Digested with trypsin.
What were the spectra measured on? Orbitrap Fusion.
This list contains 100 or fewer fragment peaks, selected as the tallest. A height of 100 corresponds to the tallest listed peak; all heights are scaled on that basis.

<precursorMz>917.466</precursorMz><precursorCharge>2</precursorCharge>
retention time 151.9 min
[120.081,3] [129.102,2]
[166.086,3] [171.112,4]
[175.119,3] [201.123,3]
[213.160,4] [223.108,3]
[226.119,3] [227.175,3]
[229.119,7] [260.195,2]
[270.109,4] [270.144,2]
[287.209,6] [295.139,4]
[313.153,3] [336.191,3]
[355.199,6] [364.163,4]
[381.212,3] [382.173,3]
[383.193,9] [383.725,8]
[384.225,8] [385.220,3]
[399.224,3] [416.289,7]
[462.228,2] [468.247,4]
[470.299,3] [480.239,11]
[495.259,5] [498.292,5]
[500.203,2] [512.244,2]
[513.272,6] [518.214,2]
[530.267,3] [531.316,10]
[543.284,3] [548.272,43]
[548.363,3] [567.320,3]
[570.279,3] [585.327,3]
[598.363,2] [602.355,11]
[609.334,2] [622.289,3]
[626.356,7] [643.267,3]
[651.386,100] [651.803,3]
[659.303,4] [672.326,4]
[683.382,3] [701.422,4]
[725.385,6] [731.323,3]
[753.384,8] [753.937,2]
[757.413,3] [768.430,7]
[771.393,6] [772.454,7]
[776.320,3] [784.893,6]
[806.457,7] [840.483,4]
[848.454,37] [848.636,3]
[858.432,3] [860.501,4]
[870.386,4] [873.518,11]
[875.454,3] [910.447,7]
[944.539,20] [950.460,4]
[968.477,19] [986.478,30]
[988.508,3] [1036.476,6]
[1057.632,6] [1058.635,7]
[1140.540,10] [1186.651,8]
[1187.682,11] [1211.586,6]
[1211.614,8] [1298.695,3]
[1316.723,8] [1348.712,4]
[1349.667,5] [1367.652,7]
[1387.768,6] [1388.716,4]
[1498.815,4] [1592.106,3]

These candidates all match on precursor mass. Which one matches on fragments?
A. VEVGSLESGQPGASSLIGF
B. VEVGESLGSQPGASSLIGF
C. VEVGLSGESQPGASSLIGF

Choice C, VEVGLSGESQPGASSLIGF.

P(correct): 99%
Matched peaks:
166.086	y(1)+ +F
223.108	y(2)+ +G
336.191	y(3)+ +I
848.454	y(9)+
229.119	b(2)+ +VE
498.292	b(5)+ +VGL
585.327	b(6)+ +S
771.393	b(8)+ +GE
858.432	b(9)+ +S
986.478	b(10)+ +Q
1140.540	b(12)+ +PG
1211.586	b(13)+ +A
567.320	b(6)-H2O+
753.384	b(8)-H2O+
968.477	b(10)-H2O+
1367.652	b(15)-H2O+
201.123	a(2)+
470.299	a(5)+
226.119	internal-PGA
295.139	internal-SQP-H2O
313.153	internal-SQP
399.224	internal-EVGL
120.081	imm(F)